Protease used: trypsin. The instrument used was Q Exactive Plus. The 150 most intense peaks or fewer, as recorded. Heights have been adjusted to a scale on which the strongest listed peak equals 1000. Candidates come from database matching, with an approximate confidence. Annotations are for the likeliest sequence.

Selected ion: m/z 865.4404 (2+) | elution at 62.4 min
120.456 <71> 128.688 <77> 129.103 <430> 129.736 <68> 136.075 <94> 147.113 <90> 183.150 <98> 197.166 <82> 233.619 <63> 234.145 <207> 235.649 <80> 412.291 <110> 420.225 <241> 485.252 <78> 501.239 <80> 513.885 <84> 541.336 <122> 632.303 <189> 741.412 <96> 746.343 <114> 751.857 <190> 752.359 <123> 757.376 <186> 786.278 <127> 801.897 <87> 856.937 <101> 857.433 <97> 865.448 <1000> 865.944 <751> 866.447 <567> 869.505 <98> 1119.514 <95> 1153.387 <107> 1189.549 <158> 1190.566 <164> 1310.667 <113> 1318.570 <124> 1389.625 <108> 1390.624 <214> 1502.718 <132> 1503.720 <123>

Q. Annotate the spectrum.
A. 147.11 y1 +K, 234.15 y2 +S, 420.23 y3 +W, 632.30 y5 +PD, 746.34 y6 +N, 1189.55 y10, 1318.57 y11 +E, 1389.63 y12 +A, 1502.72 y13 +L, 751.86 y13++, 412.29 b4, 541.34 b5 +E, 741.41 b7 +AE, 869.51 b8 +K, 1310.67 b12, 129.10 y1-H2O, 856.94 p-NH3++, 752.36 y13++ 13C, 857.43 p-NH3++ 13C, 1503.72 y13 13C

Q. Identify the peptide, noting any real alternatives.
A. KVLAEAEKDNPDWSK (99%)

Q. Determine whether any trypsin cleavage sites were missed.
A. The number of missed sites is 2: after K1 and K8.

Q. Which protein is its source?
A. Proline-rich cell wall protein-like (At5g53330, Q8LG11), residues 109 to 123; number of other genes with the same peptide: 2.